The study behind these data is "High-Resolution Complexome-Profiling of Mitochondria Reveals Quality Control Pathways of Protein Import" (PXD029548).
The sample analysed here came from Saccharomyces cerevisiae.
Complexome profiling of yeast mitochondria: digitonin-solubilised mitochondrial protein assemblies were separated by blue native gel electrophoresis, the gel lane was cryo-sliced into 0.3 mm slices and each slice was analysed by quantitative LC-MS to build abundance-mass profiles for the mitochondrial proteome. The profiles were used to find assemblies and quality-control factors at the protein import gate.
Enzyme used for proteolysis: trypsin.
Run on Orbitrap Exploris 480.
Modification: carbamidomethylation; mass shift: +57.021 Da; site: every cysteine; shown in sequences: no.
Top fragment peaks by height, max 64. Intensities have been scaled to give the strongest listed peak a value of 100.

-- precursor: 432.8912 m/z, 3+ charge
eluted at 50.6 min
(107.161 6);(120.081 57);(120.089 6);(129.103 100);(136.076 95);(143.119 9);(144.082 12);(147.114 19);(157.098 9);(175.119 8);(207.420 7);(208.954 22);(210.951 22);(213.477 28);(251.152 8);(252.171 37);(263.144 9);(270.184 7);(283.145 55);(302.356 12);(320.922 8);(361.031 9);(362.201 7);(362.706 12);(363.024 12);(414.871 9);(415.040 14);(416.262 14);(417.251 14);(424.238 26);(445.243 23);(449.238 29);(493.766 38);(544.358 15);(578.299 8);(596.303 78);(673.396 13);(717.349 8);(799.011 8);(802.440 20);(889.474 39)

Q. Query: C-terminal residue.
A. Residue: arginine (R).

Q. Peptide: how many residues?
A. Length: 10 residues.

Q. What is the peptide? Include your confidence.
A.
1) YFPSEEKLQR - 99%

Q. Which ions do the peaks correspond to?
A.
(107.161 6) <unassigned>;(120.081 57) <immonium F>;(120.089 6) <unassigned>;(129.103 100) <unassigned>;(136.076 95) <immonium Y>;(143.119 9) <unassigned>;(144.082 12) <unassigned>;(147.114 19) <unassigned>;(157.098 9) <unassigned>;(175.119 8) <y1>;(207.420 7) <unassigned>;(208.954 22) <unassigned>;(210.951 22) <unassigned>;(213.477 28) <unassigned>;(251.152 8) <unassigned>;(252.171 37) <unassigned>;(263.144 9) <unassigned>;(270.184 7) <unassigned>;(283.145 55) <a2>;(302.356 12) <unassigned>;(320.922 8) <unassigned>;(361.031 9) <unassigned>;(362.201 7) <unassigned>;(362.706 12) <unassigned>;(363.024 12) <unassigned>;(414.871 9) <unassigned>;(415.040 14) <unassigned>;(416.262 14) <y3>;(417.251 14) <unassigned>;(424.238 26) <unassigned>;(445.243 23) <y7++>;(449.238 29) <unassigned>;(493.766 38) <y8++>;(544.358 15) <y4>;(578.299 8) <unassigned>;(596.303 78) <unassigned>;(673.396 13) <y5>;(717.349 8) <unassigned>;(799.011 8) <unassigned>;(802.440 20) <y6>;(889.474 39) <y7>